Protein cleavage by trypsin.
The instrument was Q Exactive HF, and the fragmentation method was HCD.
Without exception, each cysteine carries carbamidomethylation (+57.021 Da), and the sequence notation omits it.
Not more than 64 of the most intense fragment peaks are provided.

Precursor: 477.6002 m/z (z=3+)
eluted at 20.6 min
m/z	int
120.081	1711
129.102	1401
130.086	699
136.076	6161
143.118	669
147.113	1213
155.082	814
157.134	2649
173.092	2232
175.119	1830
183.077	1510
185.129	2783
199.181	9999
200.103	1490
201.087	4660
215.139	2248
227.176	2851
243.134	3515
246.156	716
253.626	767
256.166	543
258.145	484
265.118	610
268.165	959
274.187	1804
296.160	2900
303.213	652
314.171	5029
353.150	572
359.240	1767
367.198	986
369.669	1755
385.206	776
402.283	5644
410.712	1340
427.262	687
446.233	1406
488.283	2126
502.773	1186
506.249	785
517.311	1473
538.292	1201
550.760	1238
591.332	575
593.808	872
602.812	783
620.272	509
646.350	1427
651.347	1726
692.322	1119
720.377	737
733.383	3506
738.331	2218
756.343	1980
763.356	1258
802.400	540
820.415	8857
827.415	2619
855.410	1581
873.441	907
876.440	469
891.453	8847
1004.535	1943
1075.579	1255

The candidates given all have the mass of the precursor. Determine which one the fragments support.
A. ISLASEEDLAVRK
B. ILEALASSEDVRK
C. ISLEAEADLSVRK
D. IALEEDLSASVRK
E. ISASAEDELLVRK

The peptide is ILEALASSEDVRK (B). In terms of matched b and y ions, the counts are 3 for A, 18 for B, 3 for C, 7 for D and 3 for E.

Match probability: 0.99
Matched peaks:
* 129.102 = y1-H2O
* 130.086 = y1-NH3
* 147.113 = y1
* 157.134 = internal AL-CO
* 173.092 = internal EA-CO
* 183.077 = internal EA-H2O
* 185.129 = internal AL
* 199.181 = a2
* 201.087 = internal EA
* 215.139 = internal LE-CO
* 227.176 = b2
* 243.134 = internal LE
* 256.166 = internal ALA
* 296.160 = internal LEA-H2O
* 303.213 = y2
* 314.171 = internal LEA
* 367.198 = y6(2+)
* 385.206 = internal EALA
* 402.283 = y3
* 410.712 = y7(2+)
* 427.262 = b4
* 446.233 = y8(2+)
* 502.773 = y9(2+)
* 517.311 = y4
* 538.292 = y10(2+)
* 593.808 = y11-H2O(2+)
* 602.812 = y11(2+)
* 646.350 = y5
* 733.383 = y6
* 802.400 = y7-H2O
* 820.415 = y7
* 873.441 = y8-H2O
* 891.453 = y8
* 1004.535 = y9
* 1075.579 = y10